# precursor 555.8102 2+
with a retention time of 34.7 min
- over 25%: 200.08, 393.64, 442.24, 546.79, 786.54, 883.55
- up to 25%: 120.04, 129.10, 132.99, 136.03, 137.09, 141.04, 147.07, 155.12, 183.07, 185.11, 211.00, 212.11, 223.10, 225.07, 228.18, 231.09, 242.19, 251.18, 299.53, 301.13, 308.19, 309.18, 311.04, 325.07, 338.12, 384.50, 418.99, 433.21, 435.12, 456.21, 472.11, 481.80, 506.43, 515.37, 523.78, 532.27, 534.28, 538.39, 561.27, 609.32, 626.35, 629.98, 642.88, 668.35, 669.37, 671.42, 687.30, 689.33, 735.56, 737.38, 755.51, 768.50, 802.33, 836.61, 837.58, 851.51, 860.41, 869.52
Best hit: (+57.02)-AVPVESPVQK - about even, 55% / NLPPLTEAQK - less likely, 10% / something else - less likely, 35%
More than one sequence is compatible with the scan.
Observed mass: 1109.606 Da
Ions assigned (first sequence): 129.10 is b(1); 147.07 is y(1); 200.08 is a(2); 228.18 is b(2); 325.07 is b(3); 442.24 is y(8)^2; 546.79 is parent-H2O^2; 687.30 is y(6); 737.38 is b(7); 768.50 is y(7)-H2O; 786.54 is y(7); 836.61 is b(8); 883.55 is y(8)

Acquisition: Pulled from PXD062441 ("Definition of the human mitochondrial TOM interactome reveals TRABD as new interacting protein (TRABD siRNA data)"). The sample was sourced from Homo sapiens. The peptides result from digestion with trypsin. Instrument: Orbitrap Ascend (fragmentation by HCD). Expect fragment mass errors of up to 0.5 m/z.